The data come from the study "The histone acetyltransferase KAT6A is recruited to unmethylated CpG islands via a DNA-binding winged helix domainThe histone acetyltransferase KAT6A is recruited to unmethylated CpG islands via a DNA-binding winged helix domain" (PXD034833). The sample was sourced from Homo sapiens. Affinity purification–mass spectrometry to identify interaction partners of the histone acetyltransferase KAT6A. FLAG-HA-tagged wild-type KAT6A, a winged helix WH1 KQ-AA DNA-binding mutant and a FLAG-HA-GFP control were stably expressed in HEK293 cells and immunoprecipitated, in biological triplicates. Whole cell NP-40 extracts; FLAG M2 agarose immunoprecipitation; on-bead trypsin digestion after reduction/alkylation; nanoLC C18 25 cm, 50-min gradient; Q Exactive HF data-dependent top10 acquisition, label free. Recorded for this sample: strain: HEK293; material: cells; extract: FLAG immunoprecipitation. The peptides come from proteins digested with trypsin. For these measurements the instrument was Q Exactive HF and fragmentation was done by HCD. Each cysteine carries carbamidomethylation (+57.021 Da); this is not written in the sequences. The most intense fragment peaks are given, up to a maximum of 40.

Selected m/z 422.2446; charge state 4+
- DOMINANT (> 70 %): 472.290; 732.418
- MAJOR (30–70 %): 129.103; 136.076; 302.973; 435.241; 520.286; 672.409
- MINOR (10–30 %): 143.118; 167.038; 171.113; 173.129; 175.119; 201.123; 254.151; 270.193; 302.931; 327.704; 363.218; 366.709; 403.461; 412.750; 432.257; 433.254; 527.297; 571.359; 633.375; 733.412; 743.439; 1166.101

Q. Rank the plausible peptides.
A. RLYSLALHPNAFKR - 0.99

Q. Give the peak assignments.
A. 136.076 = imm Y, 175.119 = y1, 270.193 = b2, 366.709 = y6^2+, 433.254 = b3, 435.241 = y7^2+, 520.286 = b4, 527.297 = y9^2+, 633.375 = b5, 732.418 = y6

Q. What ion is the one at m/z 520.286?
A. m/z: 520.286 | Ion: b4 | Description: the first 4 residues (RLYS), charge 1+

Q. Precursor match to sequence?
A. The calculated m/z is 422.2454, so the error is -1.9 ppm.